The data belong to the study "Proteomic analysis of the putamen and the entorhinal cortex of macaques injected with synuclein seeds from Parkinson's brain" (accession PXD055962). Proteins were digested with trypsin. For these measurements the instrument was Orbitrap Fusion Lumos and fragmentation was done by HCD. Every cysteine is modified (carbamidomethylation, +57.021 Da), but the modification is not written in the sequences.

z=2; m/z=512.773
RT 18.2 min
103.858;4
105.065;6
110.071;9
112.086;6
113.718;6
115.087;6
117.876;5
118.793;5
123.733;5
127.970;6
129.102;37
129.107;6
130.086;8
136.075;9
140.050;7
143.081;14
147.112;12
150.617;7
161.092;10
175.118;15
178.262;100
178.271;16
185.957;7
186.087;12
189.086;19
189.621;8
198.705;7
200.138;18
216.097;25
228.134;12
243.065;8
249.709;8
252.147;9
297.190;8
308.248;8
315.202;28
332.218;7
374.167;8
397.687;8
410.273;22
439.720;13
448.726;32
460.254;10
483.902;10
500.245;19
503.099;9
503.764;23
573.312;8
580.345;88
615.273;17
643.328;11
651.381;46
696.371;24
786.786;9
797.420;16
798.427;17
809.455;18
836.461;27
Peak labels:
y6 580.345
y7 651.381
y1-H2O 129.102
y3 315.202
y9 836.461
precursor-H2O²⁺ 503.764
b2 189.086
y2-H2O 200.138
y1 147.112
a2 161.092
y10-H2O²⁺ 460.254
b4 374.167
y1-NH3 130.086
y3-H2O 297.190
Potential peptides: {"STGQAPPAPAK": "very high"}
Mods: none | Theoretical neutral mass: 1023.5349 Da | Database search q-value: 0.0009 | Protein match: Protein piccolo (PCLO, A0A8I5NH78) | Position in protein: 950-960 | Residues whose order the peaks leave open: S1-T2, G3-Q4, P6-A8, P9-A10